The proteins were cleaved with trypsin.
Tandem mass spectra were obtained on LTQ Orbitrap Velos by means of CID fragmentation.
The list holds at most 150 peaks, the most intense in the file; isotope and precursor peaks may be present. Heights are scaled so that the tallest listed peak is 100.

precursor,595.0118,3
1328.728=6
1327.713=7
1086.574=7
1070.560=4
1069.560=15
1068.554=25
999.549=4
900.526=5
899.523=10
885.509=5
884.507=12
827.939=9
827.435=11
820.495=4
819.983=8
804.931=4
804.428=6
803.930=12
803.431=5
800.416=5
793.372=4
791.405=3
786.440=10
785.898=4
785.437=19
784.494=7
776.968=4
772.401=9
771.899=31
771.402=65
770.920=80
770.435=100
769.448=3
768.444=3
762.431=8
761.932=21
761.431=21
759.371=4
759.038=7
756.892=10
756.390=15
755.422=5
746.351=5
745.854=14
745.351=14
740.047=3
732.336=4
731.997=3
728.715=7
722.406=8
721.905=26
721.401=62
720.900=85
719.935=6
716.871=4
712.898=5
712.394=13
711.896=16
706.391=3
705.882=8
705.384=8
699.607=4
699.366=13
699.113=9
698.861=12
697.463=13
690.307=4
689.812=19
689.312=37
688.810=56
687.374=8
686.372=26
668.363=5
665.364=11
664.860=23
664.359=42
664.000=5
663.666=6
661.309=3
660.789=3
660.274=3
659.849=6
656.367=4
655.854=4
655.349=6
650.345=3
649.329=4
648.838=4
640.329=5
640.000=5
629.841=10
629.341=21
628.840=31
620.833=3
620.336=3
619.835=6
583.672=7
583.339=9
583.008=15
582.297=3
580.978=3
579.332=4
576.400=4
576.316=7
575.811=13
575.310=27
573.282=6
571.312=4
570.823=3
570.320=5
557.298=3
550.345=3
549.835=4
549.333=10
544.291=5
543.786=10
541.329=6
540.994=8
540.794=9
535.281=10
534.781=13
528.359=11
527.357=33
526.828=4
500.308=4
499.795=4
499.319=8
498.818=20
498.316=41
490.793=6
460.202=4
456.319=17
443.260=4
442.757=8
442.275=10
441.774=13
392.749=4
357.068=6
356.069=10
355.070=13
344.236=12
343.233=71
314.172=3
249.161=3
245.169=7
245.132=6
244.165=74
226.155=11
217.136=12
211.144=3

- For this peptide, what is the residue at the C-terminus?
  Lysine [K].

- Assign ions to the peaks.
  y2 at 244.165, y3 at 343.233, y4 at 456.319, y5 at 527.357, y7 at 697.463, y8 at 784.494, y8^2+ at 392.749, y9 at 899.523, y10^2+ at 499.795, y11^2+ at 549.333, y14^2+ at 719.935, y16^2+ at 819.983, b5 at 460.202, b6 at 573.282, b7 at 686.372, b8 at 785.437, b9 at 884.507, b10 at 999.549, b11 at 1086.574, b14 at 1327.713, y2-H2O at 226.155, y10-H2O^2+ at 490.793, b7-H2O at 668.363, b11-H2O at 1068.554, internal VVD at 314.172, y2 M+1 at 245.169, y3 M+1 at 344.236, y5 M+1 at 528.359, y11^2+ M+1 at 549.835, b7 M+1 at 687.374, b8 M+1 at 786.440, b9 M+1 at 885.509, y9 M+1 at 900.526, b11-H2O M+1 at 1069.560, b11-H2O M+2 at 1070.560

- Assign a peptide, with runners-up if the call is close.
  {"SGSLDLIVVDSVAALVPK": "99%"}

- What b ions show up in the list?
  b5, b6, b7, b8, b9, b10, b11 and b14.

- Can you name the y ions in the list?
  y2, y3, y4, y5, y7, y8, y9, y10, y11, y14 and y16.

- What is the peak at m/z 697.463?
  The signal at m/z 697.463 corresponds to y7, namely the last 7 residues (VAALVPK), charge 1+.

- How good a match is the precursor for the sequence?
  The error is -0.2 ppm, given a calculated m/z of 595.0119.